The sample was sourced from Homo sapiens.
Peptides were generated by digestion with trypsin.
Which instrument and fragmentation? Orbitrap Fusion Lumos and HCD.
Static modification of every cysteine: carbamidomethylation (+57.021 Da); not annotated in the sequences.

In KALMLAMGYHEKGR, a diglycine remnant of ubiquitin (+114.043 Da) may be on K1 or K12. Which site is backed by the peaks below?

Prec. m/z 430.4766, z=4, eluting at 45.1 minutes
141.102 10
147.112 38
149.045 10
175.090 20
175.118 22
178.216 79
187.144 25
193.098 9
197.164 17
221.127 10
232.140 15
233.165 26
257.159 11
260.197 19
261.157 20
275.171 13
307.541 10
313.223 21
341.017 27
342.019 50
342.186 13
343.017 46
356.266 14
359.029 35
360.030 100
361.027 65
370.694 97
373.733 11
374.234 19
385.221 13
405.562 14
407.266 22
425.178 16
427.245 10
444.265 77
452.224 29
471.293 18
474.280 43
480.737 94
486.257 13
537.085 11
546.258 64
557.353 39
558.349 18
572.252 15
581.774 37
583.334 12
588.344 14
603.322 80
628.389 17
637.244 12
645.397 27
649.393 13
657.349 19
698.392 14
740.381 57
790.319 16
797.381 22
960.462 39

The modification is on K12: KALMLAMGYHEK(+114.04)GR. The ion evidence from y_5^2 at 370.694, y_7^2 at 480.737 and y_4 at 603.322 matches a modified K12 and not a modification on K1.

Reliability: near certain
Peak annotations:
175.12	y_1
232.14	y_2
313.22	b_3
370.69	y_5^2
427.25	b_4-NH3
444.27	b_4
452.22	y_6^2
474.28	y_3
480.74	y_7^2
546.26	y_8^2
557.35	b_5
581.77	y_9^2
603.32	y_4
628.39	b_6
740.38	y_5
960.46	y_7